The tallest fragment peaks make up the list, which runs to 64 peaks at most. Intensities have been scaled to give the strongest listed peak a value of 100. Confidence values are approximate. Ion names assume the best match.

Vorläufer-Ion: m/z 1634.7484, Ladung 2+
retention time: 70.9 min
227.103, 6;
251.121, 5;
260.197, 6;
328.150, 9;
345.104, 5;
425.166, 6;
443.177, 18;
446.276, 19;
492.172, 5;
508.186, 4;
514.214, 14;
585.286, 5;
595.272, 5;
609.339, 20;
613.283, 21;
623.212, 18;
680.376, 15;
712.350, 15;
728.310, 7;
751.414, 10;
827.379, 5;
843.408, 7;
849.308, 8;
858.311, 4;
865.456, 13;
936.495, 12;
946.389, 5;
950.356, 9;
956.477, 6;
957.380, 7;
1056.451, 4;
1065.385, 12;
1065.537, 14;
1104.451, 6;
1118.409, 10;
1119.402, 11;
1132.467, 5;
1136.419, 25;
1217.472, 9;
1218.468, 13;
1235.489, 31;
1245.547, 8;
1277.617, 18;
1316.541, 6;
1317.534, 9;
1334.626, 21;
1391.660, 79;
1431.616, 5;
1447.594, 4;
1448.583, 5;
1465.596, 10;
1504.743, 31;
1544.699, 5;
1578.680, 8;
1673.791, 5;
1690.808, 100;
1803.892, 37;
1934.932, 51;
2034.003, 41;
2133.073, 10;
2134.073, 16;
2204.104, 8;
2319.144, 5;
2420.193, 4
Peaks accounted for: 1690.808 [y16]; 1391.660 [y13]; 1934.932 [y18]; 2034.003 [y19]; 1803.892 [y17]; 1235.489 [b11]; 1504.743 [y14]; 1136.419 [b10]; 1334.626 [y12]; 613.283 [internal PETDAV]; 609.339 [y4]; 446.276 [y3]; 1277.617 [y11]; 443.177 [internal DPET]; 623.212 [b5]; 2134.073 [y20 M+1]; 680.376 [y5]; 514.214 [internal PETDA]; 1065.537 [y9]; 1218.468 [b11-NH3]; 865.456 [y7]; 1065.385 [b9]; 936.495 [y8]; 1119.402 [b10-NH3]; 751.414 [y6]; 1465.596 [b13]; 1118.409 [b10-H2O]; 2133.073 [y20]; 950.356 [b8]; 1217.472 [b11-H2O]; 1317.534 [b12-NH3]; 328.150 [internal PET]; 1578.680 [b14]; 2204.104 [y21]; 849.308 [b7]; 1316.541 [b12-H2O]; 227.103 [internal PE]; 260.197 [y2]; 492.172 [internal FNDD]; 345.104 [internal NDD]; 1673.791 [y16-NH3]; 1448.583 [b13-NH3]; 2319.144 [y22]; 251.121 [a2]; 508.186 [b4]; 1447.594 [b13-H2O]; 2420.193 [y23]
Candidate: MFNDDPETDAVVMIGEIGGPDEANAAYWIK, probability 0.99
Modifications: none | Formula: C144H214N34O49S2 | Calculated mass: 3267.4740 Da | Matched intensity: 88% | Bond coverage: 22 of 29 | From protein: Succinate--CoA ligase [ADP-forming] subunit alpha (sucD, Q0KE74) | Position in protein: 199-228 | Taxon: Cupriavidus necator | Neutral mass: 3267.482 Da

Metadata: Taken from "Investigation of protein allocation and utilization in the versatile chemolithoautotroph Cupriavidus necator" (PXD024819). Sample species: Cupriavidus necator H16. Sample details: strain: H16 (DSM 428); genome: GCA_000009285.2; material: whole cells; setting: chemostat steady state; medium: minimal medium, ammonium limitation (fructose carbon source); dilution rate: 0.25 per hour. Enzymatic digestion was performed using trypsin. Instrument: Q Exactive HF; fragmentation: HCD.